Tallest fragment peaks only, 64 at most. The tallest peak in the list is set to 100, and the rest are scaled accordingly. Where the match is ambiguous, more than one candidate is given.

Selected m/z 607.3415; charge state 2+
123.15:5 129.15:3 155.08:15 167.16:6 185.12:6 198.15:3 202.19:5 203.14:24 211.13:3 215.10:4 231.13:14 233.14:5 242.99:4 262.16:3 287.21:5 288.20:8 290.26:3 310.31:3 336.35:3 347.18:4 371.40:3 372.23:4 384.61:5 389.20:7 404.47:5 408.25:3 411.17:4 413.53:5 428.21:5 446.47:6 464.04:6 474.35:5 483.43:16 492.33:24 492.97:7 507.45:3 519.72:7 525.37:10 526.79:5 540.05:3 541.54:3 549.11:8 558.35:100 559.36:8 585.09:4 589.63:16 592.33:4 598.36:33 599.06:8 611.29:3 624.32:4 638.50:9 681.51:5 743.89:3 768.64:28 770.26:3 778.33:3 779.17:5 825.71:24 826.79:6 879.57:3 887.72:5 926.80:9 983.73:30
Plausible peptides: {"VMGTGPIPASRK": "99%"}
Elemental formula: C52H92N16O15S; Monoisotopic mass: 1212.6649 Da; Error: +2.9 ppm; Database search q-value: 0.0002; Precursor neutral mass: 1212.668 Da
Fragment ions:
- 203.14: a2
- 231.13: b2
- 288.20: b3
- 371.40: b4-H2O
- 389.20: b4
- 428.21: b5-H2O
- 446.47: b5
- 483.43: y10-H2O 2+
- 492.33: y10 2+
- 525.37: b6-H2O
- 541.54: y5-NH3
- 549.11: y11-H2O 2+
- 558.35: y5
- 559.36: y5 isotope
- 598.36: precursor-H2O 2+
- 638.50: b7-H2O
- 768.64: y7
- 825.71: y8
- 826.79: y8 isotope
- 926.80: y9
- 983.73: y10

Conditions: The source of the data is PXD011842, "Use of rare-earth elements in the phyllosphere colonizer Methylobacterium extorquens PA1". Taxon: Methylorubrum extorquens PA1. Experimental condition: strain: PA1; material: bacterial cells. Enzyme: trypsin. Instrument: Orbitrap Fusion, HCD. Fragment tolerance: 0.5 m/z.